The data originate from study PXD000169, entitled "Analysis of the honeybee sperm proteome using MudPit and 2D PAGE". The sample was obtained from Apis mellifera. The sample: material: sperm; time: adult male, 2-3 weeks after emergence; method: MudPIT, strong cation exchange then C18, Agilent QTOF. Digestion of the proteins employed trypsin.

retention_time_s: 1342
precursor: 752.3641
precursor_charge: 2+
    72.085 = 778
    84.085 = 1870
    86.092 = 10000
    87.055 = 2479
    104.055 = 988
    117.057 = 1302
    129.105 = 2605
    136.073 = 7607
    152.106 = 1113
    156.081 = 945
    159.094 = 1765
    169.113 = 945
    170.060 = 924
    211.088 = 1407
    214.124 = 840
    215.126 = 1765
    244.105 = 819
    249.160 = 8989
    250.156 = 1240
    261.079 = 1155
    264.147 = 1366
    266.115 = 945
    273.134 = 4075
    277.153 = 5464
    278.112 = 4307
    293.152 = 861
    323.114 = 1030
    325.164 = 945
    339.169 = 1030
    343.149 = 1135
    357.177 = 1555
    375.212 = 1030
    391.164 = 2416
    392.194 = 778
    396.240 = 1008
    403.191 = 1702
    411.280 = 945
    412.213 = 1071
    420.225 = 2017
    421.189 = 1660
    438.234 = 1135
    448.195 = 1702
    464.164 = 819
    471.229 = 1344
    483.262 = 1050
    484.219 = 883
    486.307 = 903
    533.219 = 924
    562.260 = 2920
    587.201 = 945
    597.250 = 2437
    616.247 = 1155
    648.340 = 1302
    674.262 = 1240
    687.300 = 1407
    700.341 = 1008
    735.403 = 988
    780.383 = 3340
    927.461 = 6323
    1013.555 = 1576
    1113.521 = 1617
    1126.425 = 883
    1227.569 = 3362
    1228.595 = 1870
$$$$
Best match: IYNWFNEVQYK (99%)
PTMs: none
Elemental formula: C73H98N16O19
Matched intensity: 46%
Neutral mass: 1502.714 Da
Termini: one end was not made by the enzyme
Order not shown by the fragments: I1-Y2, N6-V8, Q9-K11
Peak assignments: {"438.234": "y3+", "780.383": "y6+", "927.461": "y7+", "1113.521": "y8+", "1227.569": "y9+", "277.153": "b2+", "129.105": "y1-H2O+", "293.152": "y2-NH3+", "420.225": "y3-H2O+", "648.340": "y5-H2O+", "325.164": "y5-NH3++", "687.300": "y10-NH3++", "249.160": "a2+", "339.169": "internal EVQ-H2O", "357.177": "internal EVQ", "391.164": "internal FNE", "448.195": "internal NWF", "87.055": "imm N", "136.073": "imm Y", "159.094": "imm W"}